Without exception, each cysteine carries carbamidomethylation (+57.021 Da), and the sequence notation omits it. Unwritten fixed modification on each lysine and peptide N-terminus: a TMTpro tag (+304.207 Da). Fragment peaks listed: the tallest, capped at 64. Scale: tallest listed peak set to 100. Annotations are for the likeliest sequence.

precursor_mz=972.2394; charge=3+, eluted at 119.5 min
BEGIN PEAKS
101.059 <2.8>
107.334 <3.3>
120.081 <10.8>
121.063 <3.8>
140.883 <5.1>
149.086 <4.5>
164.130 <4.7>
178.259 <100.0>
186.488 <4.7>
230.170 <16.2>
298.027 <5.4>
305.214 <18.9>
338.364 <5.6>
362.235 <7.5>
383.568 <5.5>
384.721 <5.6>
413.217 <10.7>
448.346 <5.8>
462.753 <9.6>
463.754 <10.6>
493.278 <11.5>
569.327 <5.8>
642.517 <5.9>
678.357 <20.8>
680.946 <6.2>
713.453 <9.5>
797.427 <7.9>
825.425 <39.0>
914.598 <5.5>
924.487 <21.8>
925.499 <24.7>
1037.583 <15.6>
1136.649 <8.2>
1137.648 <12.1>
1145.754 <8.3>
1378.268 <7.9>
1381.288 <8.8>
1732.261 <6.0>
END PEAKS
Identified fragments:
F immonium	120.08
intact tag	305.21
b1+	362.24
b2+	493.28
b5+	678.36
y3+	713.45
a6+	797.43
b6+	825.43
b7+	924.49
b8+	1037.58
b9+	1136.65
y4+	1145.75
Putative peptide: GMGGAFVLVLYDEIKKYV (secure, 99%)
PTMs: only the fixed ones; Monoisotopic mass: 2913.6860 Da; Precursor mass error: +3.6 ppm; Bonds covered: 9 of 17; Protein: ADP/ATP translocase 1 (Slc25a4, P48962); Location: 281-298; Taxon: Mus musculus; Precursor neutral mass: 2913.696 Da; Order not fixed by the main ion series: G3-A5, L10-I14, K16-V18

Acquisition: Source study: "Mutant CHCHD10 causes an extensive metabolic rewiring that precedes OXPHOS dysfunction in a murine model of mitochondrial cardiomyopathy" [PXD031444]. Sample origin: Mus musculus. Sample details: material: heart. The proteins had been digested by trypsin. Fragmentation: HCD; instrument: Orbitrap Fusion Lumos.